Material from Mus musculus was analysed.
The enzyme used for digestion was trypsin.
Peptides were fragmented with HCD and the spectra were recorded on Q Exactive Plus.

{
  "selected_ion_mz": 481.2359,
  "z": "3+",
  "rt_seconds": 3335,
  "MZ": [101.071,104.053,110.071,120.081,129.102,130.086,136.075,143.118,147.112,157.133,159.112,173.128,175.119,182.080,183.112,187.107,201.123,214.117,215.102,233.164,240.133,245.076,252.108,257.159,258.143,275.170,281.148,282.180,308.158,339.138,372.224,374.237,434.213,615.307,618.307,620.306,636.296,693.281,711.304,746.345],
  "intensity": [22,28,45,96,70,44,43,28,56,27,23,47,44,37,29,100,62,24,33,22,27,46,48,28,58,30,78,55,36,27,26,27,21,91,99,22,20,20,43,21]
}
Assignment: (cam)-GHSLSDGLDEVQK
Reliability: 0.40
Competing matches: GH(cam)SLSDGLDEVQK - 0.30
Neutral mass: 1440.686 Da
Peak assignments for the first candidate: y(5) (618.31), y(1)-H2O (129.10), y(2)-NH3 (258.14), y(1) (147.11), b(2) (252.11), immonium H (110.07), y(1)-NH3 (130.09), b(7) (711.30), y(2) (275.17), y(2)-H2O (257.16), y(3) (374.24), b(3) (339.14), immonium Q (101.07), b(4)-H2O (434.21)